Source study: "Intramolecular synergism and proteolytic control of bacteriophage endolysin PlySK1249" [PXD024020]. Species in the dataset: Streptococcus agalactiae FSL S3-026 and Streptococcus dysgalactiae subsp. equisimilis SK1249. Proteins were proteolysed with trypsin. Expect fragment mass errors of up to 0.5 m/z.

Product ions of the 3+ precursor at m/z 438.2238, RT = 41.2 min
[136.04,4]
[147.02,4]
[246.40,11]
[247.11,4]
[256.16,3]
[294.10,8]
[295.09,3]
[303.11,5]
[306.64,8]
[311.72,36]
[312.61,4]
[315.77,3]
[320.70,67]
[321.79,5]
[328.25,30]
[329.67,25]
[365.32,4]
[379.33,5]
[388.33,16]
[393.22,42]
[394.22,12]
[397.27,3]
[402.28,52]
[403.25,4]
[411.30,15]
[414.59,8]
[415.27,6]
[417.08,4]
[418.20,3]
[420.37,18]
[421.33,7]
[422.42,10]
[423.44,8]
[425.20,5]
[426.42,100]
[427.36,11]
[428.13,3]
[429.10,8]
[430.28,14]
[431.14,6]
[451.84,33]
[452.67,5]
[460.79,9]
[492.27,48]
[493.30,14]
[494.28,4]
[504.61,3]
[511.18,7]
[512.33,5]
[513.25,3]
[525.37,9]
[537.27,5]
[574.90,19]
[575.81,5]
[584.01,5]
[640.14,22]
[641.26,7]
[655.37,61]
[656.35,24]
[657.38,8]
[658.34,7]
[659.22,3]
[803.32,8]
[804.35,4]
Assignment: ERNEEYVFVK, 99%
Calculated mass: 1311.6459 Da
Precursor error: +2.8 ppm
Share of listed intensity explained: 54%
Cleavages seen: 4 of 9
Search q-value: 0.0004
Precursor neutral mass: 1311.650 Da
Stretches of unproven order: E1-E5, F8-V9
Peak annotations:
320.70,b5-H2O++
655.37,y5
402.28,b6-H2O++
492.27,y4
393.22,y3
451.84,b7-H2O++
328.25,y5++
329.67,b5++
656.35,y5 isotope
574.90,b9-H2O++
411.30,b6++
493.30,y4 isotope
394.22,y3 isotope
460.79,b7++
525.37,b8-H2O++
803.32,b6-H2O
511.18,b4-H2O
147.02,y1
136.04,immonium Y